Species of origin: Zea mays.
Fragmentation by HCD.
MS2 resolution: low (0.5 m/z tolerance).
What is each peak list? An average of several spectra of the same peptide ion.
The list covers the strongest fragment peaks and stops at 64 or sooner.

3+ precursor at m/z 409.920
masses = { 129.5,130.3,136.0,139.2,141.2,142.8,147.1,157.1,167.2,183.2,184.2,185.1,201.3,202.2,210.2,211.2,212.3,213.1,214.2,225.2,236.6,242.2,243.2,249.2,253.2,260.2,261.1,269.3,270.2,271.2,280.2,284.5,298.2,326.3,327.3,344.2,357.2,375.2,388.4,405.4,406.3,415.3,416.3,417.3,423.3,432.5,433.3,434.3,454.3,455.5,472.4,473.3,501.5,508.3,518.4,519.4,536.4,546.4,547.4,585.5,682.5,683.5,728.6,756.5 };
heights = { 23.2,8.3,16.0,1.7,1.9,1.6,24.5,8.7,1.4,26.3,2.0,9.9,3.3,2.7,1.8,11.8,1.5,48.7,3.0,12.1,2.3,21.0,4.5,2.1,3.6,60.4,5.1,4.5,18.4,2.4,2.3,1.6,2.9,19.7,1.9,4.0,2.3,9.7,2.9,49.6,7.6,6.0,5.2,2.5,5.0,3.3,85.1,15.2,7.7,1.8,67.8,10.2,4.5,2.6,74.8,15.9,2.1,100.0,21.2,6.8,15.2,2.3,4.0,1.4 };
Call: RIYIPLPDLK, almost certain, 99%
Chemical formula: C59H98N14O14 | Theoretical neutral mass: 1226.7387 Da | Share of listed intensity explained: 69% | Cleavages seen: 9 of 9 | Order taken from the database: none
Annotated peaks:
imm. Y 136.0
y1 147.1
a2 or y2-18 242.2
b2-17 253.2
y2 260.2
b2 270.2
y3-18 357.2
y3 375.2
a3 405.4
b3-18 415.3
b3 433.3
b3 isotope 434.3
y4-18 454.3
y4-18 isotope 455.5
y4 472.4
y4 isotope 473.3
a4 518.4
y9^2+ 536.4
b4 546.4
b4 isotope 547.4
y5 585.5
y6 682.5
y6 isotope 683.5
b6 756.5